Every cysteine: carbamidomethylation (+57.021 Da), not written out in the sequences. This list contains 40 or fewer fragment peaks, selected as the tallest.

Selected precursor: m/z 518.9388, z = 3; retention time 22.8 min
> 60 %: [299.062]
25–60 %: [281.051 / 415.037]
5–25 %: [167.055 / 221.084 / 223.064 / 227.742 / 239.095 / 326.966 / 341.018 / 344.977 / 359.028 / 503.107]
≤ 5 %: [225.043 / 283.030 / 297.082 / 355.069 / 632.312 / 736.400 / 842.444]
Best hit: QQSLQQPLSQNQR
ID confidence: 0.60
Precursor neutral mass: 1553.795 Da
Peak assignments: 632.312 (y5); 842.444 (y7)

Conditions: Protein digestion was performed with trypsin. Precursors were fragmented using HCD.